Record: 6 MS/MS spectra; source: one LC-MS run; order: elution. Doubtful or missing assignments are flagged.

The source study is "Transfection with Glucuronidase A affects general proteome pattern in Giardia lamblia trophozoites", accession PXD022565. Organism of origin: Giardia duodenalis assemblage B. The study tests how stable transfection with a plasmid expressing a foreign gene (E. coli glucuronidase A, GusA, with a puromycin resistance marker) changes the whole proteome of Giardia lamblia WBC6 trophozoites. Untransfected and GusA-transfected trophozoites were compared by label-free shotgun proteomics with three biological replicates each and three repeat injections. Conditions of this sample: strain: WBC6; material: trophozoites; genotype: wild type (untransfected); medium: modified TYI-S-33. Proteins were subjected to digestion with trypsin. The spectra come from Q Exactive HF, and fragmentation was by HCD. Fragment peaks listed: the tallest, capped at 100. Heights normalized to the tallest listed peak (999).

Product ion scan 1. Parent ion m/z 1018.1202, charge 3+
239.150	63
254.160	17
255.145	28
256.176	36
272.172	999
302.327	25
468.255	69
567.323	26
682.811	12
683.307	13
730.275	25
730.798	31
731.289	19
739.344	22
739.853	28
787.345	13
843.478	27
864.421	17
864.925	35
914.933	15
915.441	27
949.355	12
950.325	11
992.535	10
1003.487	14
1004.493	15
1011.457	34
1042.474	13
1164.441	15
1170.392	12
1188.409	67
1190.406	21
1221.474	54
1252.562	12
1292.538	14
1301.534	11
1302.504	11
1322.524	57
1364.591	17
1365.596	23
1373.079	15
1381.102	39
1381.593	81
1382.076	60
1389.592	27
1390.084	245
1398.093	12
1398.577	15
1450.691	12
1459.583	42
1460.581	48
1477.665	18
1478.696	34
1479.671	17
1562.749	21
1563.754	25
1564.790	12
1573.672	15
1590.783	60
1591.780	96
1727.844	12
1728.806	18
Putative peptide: VRPDVYIC[+57.0215]SC[+57.0215]N[+0.9840]LIHTGSQC[+57.0215]QNC[+57.0215]DPR picked at isotope +2
ID confidence: 0.55
Competing matches: VRPDVYIC[+57.0215]SC[+57.0215]NLIHTGSQC[+57.0215]QNC[+57.0215]DPR picked at isotope +3 (prob. 0.30)
Labelled peaks, assuming the first: {"239.150": "b2-NH3", "254.160": "y2-H2O", "255.145": "y2-NH3", "256.176": "b2", "272.172": "y2", "468.255": "b4", "567.323": "b5", "683.307": "b11(2+)", "739.853": "b12(2+)", "843.478": "b7", "864.925": "b14(2+)", "915.441": "b15(2+)", "949.355": "y7", "1003.487": "b8", "1004.493": "b8+i", "1011.457": "precursor-H2O(3+)", "1042.474": "b18-H2O(2+)", "1164.441": "y9", "1221.474": "y10", "1252.562": "b21(2+)", "1322.524": "y11", "1365.596": "b11", "1381.102": "b23-H2O(2+)", "1381.593": "b23-NH3(2+)", "1389.592": "y23-NH3(2+)", "1390.084": "b23(2+)", "1398.093": "y23(2+)", "1450.691": "a12", "1459.583": "y12", "1460.581": "y12+i", "1478.696": "b12", "1591.780": "b13", "1728.806": "b14"}

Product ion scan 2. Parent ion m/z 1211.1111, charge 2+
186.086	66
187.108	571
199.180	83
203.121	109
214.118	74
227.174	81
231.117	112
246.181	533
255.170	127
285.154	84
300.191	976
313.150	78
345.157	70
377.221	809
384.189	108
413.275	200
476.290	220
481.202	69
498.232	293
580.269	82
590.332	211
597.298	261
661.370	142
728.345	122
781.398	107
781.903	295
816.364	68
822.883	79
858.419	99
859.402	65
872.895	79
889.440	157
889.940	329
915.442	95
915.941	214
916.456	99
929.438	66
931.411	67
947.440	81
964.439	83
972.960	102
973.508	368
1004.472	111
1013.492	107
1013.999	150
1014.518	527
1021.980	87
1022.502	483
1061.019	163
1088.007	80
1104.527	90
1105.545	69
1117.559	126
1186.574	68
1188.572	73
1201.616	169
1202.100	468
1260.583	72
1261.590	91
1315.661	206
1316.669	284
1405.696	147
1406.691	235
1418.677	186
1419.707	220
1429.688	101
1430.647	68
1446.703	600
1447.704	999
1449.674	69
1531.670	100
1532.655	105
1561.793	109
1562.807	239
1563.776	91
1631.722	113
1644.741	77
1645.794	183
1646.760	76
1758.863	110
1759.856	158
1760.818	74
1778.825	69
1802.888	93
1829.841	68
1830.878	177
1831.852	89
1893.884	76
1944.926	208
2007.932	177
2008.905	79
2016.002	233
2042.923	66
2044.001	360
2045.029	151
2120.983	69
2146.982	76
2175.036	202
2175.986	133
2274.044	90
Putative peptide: SVIINDTDRPGFMPTN[+0.9840]ANVMVK picked at isotope +1
ID confidence: 0.75
Competing matches: SVIIN[+0.9840]DTDRPGFMPTNANVMVK picked at isotope +1 (prob. 0.15)
Labelled peaks, assuming the first: {"186.086": "internal AN", "187.108": "b2", "199.180": "internal II-CO", "203.121": "internal VM-CO", "214.118": "internal NV", "227.174": "internal II", "231.117": "internal VM", "246.181": "y2", "285.154": "internal ANV", "300.191": "b3", "345.157": "internal NVM", "377.221": "y3", "413.275": "b4", "476.290": "y4", "590.332": "y5", "661.370": "y6", "781.903": "y14(2+)", "858.419": "b8", "889.940": "y16(2+)", "915.941": "b17(2+)", "947.440": "y17(2+)", "964.439": "b18-NH3(2+)", "972.960": "b18(2+)", "1004.472": "y18(2+)", "1013.492": "b19-H2O(2+)", "1013.999": "b19-NH3(2+)", "1014.518": "b9", "1022.502": "b19(2+)", "1061.019": "y19(2+)", "1088.007": "b20(2+)", "1105.545": "y10", "1117.559": "y20(2+)", "1201.616": "precursor-H2O(2+)", "1202.100": "precursor-NH3(2+)", "1315.661": "b12", "1316.669": "b12+i", "1406.691": "y13", "1429.688": "b13-NH3", "1446.703": "b13", "1447.704": "b13+i", "1562.807": "y14", "1759.856": "b16", "1760.818": "y16-H2O", "1778.825": "y16", "1830.878": "b17", "1893.884": "y17", "1944.926": "b18", "2007.932": "y18", "2044.001": "b19", "2120.983": "y19", "2175.036": "b20"}

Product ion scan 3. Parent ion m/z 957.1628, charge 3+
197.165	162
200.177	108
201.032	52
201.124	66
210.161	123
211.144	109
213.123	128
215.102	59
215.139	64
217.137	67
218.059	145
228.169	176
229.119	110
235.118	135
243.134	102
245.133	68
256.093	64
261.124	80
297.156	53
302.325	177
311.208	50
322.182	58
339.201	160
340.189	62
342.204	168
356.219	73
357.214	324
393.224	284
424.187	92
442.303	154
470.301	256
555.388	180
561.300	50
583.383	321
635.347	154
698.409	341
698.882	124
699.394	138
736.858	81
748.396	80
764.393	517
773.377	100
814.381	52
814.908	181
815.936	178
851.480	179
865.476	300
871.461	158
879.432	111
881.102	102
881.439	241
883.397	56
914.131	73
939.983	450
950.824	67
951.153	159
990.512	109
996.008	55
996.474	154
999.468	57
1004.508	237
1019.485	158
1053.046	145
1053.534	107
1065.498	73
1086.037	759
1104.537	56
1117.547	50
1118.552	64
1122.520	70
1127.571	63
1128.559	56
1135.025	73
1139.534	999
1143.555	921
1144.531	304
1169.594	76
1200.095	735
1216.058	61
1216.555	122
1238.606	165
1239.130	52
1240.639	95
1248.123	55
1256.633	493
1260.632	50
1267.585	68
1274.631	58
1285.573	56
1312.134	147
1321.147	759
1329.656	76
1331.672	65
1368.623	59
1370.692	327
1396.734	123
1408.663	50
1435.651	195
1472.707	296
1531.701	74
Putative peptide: KVELIDYEHLRPHVPYDEIEAFR picked at isotope +1
ID confidence: 0.99
Molecular formula: C132H198N34O38
Calculated mass: 2867.4606 Da
Labelled peaks: {"200.177": "a2", "201.124": "internal VE-CO", "210.161": "b2-H2O", "211.144": "b2-NH3", "215.139": "internal EL-CO", "228.169": "b2", "229.119": "internal VE", "235.118": "internal PH", "243.134": "internal EL", "261.124": "internal PY", "322.182": "y2", "339.201": "b3-H2O", "340.189": "b3-NH3", "342.204": "internal VEL", "356.219": "internal ELI", "357.214": "b3", "393.224": "y3", "442.303": "a4", "470.301": "b4", "555.388": "a5", "583.383": "b5", "635.347": "y5", "698.409": "b6", "698.882": "b11(2+)", "736.858": "y12(2+)", "764.393": "y6", "814.908": "y13(2+)", "815.936": "b13(2+)", "865.476": "b14(2+)", "871.461": "y14(2+)", "879.432": "y7", "881.102": "y21(3+)", "881.439": "y21(3+)+i", "914.131": "y22(3+)", "939.983": "y15(2+)", "950.824": "precursor-H2O(3+)", "951.153": "precursor-NH3(3+)", "990.512": "b8", "996.008": "y16-NH3(2+)", "1004.508": "y16(2+)", "1053.046": "b17(2+)", "1086.037": "y17(2+)", "1117.547": "b18(2+)", "1122.520": "y9-NH3", "1127.571": "b9", "1135.025": "y18-NH3(2+)", "1139.534": "y9", "1143.555": "y18(2+)", "1200.095": "y19(2+)", "1238.606": "y10", "1240.639": "b10", "1248.123": "y20-NH3(2+)", "1256.633": "y20(2+)", "1312.134": "y21-H2O(2+)", "1321.147": "y21(2+)", "1370.692": "y22(2+)", "1396.734": "b11", "1472.707": "y12"}

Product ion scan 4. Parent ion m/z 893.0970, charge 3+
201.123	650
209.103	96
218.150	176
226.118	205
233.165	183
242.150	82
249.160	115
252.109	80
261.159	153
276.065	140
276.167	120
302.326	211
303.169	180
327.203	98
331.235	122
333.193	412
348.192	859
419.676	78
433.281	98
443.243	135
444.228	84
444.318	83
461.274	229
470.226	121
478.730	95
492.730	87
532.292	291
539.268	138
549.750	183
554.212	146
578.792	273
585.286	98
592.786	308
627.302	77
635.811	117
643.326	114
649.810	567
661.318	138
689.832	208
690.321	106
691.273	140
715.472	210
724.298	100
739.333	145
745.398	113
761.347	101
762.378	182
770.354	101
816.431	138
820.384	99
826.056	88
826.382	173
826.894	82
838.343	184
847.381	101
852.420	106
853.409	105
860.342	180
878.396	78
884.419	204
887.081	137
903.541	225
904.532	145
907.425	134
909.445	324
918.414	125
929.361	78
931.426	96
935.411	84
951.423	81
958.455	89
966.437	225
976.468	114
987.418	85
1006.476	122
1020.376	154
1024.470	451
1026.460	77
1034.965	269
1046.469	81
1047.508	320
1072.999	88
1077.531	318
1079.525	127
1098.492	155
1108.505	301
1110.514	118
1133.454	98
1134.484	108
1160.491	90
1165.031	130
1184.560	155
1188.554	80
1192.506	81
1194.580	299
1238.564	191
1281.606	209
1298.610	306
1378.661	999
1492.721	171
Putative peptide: SIFLFHAC[+57.0215]AHNPSGIDFTEAQWK picked at isotope +1
ID confidence: 0.99
Molecular formula: C123H174N32O34S
Calculated mass: 2675.2591 Da
Labelled peaks: {"201.123": "b2", "209.103": "internal HA", "233.165": "internal IF-CO", "252.109": "internal HN", "261.159": "internal IF", "333.193": "y2", "348.192": "b3", "433.281": "a4", "444.228": "y3-NH3", "461.274": "b4", "470.226": "internal PSGID", "532.292": "y4", "592.786": "b10(2+)", "643.326": "y5-H2O", "649.810": "b11(2+)", "661.318": "y5", "689.832": "y12(2+)", "745.398": "b6", "761.347": "b14-H2O(2+)", "762.378": "y6", "770.354": "b14(2+)", "816.431": "b7", "826.056": "y21(3+)", "826.894": "b15(2+)", "884.419": "b16(2+)", "887.081": "precursor-NH3(3+)", "909.445": "y7", "958.455": "b8-H2O", "966.437": "y17(2+)", "976.468": "b8", "1006.476": "y8-H2O", "1024.470": "y8", "1026.460": "y18-NH3(2+)", "1034.965": "y18(2+)", "1047.508": "b9", "1072.999": "b19(2+)", "1108.505": "b20(2+)", "1165.031": "y20(2+)", "1184.560": "b10", "1194.580": "y10", "1238.564": "y21(2+)", "1281.606": "y11", "1298.610": "b11", "1378.661": "y12", "1492.721": "y13"}

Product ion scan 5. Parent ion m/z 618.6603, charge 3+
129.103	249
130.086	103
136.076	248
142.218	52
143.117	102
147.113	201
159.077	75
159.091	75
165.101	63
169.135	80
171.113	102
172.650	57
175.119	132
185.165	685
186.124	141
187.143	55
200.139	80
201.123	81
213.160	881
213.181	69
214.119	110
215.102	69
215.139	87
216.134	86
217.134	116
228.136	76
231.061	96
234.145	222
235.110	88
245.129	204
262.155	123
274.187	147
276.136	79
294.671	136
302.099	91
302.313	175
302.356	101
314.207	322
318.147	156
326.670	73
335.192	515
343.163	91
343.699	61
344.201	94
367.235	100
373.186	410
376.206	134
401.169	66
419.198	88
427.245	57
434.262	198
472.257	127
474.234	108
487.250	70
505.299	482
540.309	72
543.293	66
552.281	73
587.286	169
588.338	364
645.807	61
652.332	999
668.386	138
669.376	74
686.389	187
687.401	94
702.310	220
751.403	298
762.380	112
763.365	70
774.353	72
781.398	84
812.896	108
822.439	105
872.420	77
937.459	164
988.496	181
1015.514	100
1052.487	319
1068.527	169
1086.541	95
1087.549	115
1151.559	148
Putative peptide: ILTPFQVDDAVM[+15.9949]AVTSK picked at isotope +3
ID confidence: 0.99
Molecular formula: C82H135N19O27S
Calculated mass: 1849.9496 Da
Source protein: ornithine carbamoyltransferase (QR46_4600, A0A132NMX2)
Location: 276-292
Labelled peaks: {"129.103": "y1-H2O", "130.086": "y1-NH3", "147.113": "y1", "216.134": "y2-H2O", "234.145": "y2", "294.671": "y6-CH4SO(2+)", "302.099": "internal DDA", "318.147": "internal AVM[+15.9949]", "326.670": "y6(2+)", "335.192": "y3", "343.163": "internal QVD", "373.186": "internal PFQ", "376.206": "y7(2+)", "401.169": "internal VDDA", "419.198": "internal M[+15.9949]AVT", "434.262": "y4", "472.257": "internal PFQV", "474.234": "internal TPFQ", "505.299": "y5", "587.286": "internal PFQVD", "588.338": "y6-CH4SO", "652.332": "y6", "687.401": "y7-CH4SO", "702.310": "internal PFQVDD", "751.403": "y7", "762.380": "y14(2+)", "812.896": "y15(2+)", "822.439": "y8", "937.459": "y9", "988.496": "y10-CH4SO", "1052.487": "y10", "1151.559": "y11"}

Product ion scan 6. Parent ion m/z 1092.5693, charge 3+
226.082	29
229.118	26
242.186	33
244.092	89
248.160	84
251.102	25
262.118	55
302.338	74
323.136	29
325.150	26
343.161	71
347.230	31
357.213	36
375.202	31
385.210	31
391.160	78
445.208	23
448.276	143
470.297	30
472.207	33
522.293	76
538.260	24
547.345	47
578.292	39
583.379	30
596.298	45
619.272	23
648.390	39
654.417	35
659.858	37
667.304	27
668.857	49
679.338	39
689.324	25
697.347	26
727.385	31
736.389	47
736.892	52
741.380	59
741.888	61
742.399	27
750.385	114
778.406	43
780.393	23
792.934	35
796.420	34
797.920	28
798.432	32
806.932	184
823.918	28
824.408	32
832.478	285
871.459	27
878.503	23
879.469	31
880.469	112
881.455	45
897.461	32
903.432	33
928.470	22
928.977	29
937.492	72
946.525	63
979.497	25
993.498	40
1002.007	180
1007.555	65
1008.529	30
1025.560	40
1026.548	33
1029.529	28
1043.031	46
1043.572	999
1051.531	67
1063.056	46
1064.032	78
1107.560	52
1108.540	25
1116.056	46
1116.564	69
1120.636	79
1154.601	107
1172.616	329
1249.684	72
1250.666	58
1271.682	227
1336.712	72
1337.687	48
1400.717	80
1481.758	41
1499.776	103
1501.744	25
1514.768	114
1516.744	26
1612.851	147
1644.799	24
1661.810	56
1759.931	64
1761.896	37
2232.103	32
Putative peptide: LKDILASHEIESYLFNEVEPNPSTVTVTK picked at isotope +2
ID confidence: 0.99
Molecular formula: C147H233N35O49
Calculated mass: 3272.6816 Da
Labelled peaks: {"226.082": "internal NE-H2O", "229.118": "internal DI", "242.186": "b2", "244.092": "internal NE", "248.160": "y2", "251.102": "internal SY", "262.118": "internal FN", "325.150": "internal NEV-H2O", "343.161": "internal NEV", "347.230": "y3", "357.213": "b3", "375.202": "internal LFN", "385.210": "internal PSTV", "391.160": "internal FNE", "448.276": "y4", "470.297": "b4", "472.207": "internal NEVE", "522.293": "y10(2+)", "547.345": "y5", "578.292": "y11-NH3(2+)", "583.379": "b5", "648.390": "y6", "654.417": "b6", "659.858": "b12-H2O(2+)", "668.857": "b12(2+)", "741.380": "b13-H2O(2+)", "741.888": "b13-NH3(2+)", "750.385": "b13(2+)", "797.920": "b14-H2O(2+)", "798.432": "b14-NH3(2+)", "806.932": "b14(2+)", "832.478": "y8", "871.459": "b15-H2O(2+)", "878.503": "b8", "880.469": "b15(2+)", "928.470": "b16-H2O(2+)", "928.977": "b16-NH3(2+)", "937.492": "b16(2+)", "946.525": "y9", "993.498": "b17-NH3(2+)", "1002.007": "b17(2+)", "1007.555": "b9", "1025.560": "y10-H2O", "1026.548": "y10-NH3", "1043.031": "b18-NH3(2+)", "1043.572": "y10", "1051.531": "b18(2+)", "1107.560": "b19-NH3(2+)", "1116.056": "b19(2+)", "1116.564": "b19(2+)+i", "1120.636": "b10", "1154.601": "y11-H2O", "1172.616": "y11", "1249.684": "b11", "1271.682": "y12", "1336.712": "b12", "1400.717": "y13", "1481.758": "b13-H2O", "1499.776": "b13", "1514.768": "y14", "1516.744": "y27(2+)", "1612.851": "b14", "1644.799": "y15-NH3", "1661.810": "y15", "1759.931": "b15"}